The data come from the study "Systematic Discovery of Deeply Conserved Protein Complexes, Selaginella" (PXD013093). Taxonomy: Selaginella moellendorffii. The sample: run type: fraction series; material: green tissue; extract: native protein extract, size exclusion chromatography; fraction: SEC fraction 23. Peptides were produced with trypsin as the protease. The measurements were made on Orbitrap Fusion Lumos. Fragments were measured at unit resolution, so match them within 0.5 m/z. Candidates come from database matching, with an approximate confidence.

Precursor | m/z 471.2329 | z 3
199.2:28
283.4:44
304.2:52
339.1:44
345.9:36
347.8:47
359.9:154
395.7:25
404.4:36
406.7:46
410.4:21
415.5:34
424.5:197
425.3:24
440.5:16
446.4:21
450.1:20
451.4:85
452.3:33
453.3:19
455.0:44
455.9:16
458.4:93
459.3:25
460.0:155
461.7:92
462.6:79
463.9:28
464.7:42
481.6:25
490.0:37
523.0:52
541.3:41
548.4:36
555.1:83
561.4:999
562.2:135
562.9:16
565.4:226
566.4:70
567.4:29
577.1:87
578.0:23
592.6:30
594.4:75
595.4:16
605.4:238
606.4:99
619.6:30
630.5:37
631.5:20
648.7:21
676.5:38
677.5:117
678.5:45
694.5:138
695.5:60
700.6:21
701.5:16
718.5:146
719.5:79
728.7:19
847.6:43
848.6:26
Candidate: KAEEFLENFER
Reliability: 99%
Other candidates: none close
Mods: none; Monoisotopic mass: 1410.6779 Da; Matched intensity: 44%; Bond coverage: 6 of 10; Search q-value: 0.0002; Source protein: DUF1995 domain-containing protein (SELMODRAFT_429956, D8T7W0); Protein positions: 205-215; Species: Selaginella moellendorffii; Precursor neutral mass: 1410.677 Da; Stretches of unproven order: K1-E4, E10-R11
Fragment assignments: y2+ (304.2), y5++ (347.8), b6++ (359.9), y6++ (404.4), b7++ (424.5), y3+ (451.4), y3+ iso1 (452.3), b4+ (458.4), b4+ iso1 (459.3), b9++ (555.1), y4+ (565.4), y4+ iso1 (566.4), b5+ (605.4), b5+ iso1 (606.4), y5-NH3+ (677.5), y5-NH3+ iso1 (678.5), y5+ (694.5), y5+ iso1 (695.5), b6+ (718.5), b6+ iso1 (719.5), b7+ (847.6), b7+ iso1 (848.6)